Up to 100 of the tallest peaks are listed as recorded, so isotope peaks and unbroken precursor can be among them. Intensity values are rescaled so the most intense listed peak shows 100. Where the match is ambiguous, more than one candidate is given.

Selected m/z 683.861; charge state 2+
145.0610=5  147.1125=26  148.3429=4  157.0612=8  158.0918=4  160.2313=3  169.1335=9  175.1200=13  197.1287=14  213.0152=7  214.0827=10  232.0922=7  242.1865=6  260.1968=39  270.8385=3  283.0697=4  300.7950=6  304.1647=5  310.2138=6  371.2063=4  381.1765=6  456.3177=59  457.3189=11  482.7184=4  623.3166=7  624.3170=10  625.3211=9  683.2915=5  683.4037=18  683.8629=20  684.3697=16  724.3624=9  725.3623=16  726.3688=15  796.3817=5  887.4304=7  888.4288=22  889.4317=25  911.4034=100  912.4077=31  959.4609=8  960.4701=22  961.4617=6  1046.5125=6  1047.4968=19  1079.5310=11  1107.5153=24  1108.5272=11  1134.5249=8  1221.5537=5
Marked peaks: 147.1125 is y_1+ +K | 260.1968 is y_2+ +I | 456.3177 is y_4+ +PV | 371.2063 is b_3+ +VRD | 796.3817 is b_7+ | 911.4034 is b_8+ +D | 1107.5153 is b_10+ +PV | 242.1865 is y_2-H2O+ | 1079.5310 is a_10+ | 683.8629 is p++ | 169.1335 is internal PV-CO | 197.1287 is internal PV | 310.2138 is internal PVI | 381.1765 is internal PPAD | 457.3189 is y_4+ 13C | 684.3697 is p++ 13C | 912.4077 is b_8+ 13C | 1108.5272 is b_10+ 13C
Candidates:
1. VRDC[+57.0215]PPADPVIK (confidence 0.90)
Chemical formula: C59H99N17O18S
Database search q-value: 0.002
Precursor neutral mass: 1365.707 Da
Order not shown by the fragments: V1-D3, C4-A7, P9-V10
Likely co-fragmented peptide: SGSSSAYTGYVER [z=2] - 145.0610 is b_2+ | 175.1200 is y_1+ | 232.0922 is b_3+ | 623.3166 is y_5+ | 724.3624 is y_6+ | 887.4304 is y_7+

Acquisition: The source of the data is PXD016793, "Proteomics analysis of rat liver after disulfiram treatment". The biological source of the sample is Rattus norvegicus. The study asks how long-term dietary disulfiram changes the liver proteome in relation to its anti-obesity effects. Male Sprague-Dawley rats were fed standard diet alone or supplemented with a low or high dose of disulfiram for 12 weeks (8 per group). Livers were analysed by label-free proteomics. Proteins were proteolysed with trypsin. Acquisition: HCD on Q Exactive.